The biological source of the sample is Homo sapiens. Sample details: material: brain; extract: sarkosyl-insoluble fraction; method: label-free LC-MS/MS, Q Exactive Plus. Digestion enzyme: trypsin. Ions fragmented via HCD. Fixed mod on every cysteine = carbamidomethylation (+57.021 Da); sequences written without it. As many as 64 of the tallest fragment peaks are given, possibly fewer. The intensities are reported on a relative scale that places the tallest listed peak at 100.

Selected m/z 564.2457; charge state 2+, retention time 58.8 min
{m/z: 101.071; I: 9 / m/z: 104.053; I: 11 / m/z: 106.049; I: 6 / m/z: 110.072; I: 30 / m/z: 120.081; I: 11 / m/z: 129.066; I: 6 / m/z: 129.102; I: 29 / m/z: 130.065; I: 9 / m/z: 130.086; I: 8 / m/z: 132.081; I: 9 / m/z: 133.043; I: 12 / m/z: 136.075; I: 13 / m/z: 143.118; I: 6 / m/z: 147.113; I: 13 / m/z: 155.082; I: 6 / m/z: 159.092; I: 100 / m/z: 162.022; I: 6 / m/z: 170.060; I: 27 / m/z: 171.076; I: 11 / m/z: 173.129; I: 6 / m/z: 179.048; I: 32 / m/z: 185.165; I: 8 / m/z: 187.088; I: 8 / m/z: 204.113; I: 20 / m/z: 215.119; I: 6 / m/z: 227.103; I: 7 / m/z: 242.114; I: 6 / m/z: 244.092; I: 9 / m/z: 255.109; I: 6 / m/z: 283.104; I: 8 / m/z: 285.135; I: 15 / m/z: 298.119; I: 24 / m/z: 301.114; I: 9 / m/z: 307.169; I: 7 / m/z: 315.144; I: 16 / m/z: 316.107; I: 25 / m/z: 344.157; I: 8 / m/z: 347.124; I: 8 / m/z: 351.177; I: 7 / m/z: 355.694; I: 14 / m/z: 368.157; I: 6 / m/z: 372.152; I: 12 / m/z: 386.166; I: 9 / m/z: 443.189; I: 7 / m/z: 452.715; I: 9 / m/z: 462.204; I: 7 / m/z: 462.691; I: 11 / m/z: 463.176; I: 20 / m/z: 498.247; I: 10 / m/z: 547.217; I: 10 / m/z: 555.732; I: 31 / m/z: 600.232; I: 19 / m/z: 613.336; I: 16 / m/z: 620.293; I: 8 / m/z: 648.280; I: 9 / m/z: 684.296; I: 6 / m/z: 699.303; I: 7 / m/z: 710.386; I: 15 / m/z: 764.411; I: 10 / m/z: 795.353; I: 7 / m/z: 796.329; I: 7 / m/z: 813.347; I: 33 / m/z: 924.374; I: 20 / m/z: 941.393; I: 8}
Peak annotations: 179.048 [y1]; 316.107 [y2]; 463.176 [y3]; 600.232 [y4]; 699.303 [y5]; 813.347 [y6]; 315.144 [b2]; 924.374 [y7-NH3]; 462.691 [y7-NH3²⁺]; 298.119 [b2-NH3]; 795.353 [b6-NH3]; 555.732 [p-NH3²⁺]; 285.135 [internal-HF]; 351.177 [internal-NVH]; 498.247 [internal-NVHF]; 101.071 [immonium Q]; 110.072 [immonium H]; 120.081 [immonium F]; 133.043 [immonium C(cam)]; 159.092 [immonium W]
Leading candidate: WQNVHFHC 0.99
Monoisotopic mass: 1126.4767 Da
Precursor error: +0.1 ppm
Matched intensity: 51%
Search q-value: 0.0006
Protein match: Calcium/calmodulin-dependent protein kinase type II subunit beta (CAMK2B, Q13554)
Organism: Homo sapiens
Measured neutral mass: 1126.477 Da
Termini: one end was not made by the enzyme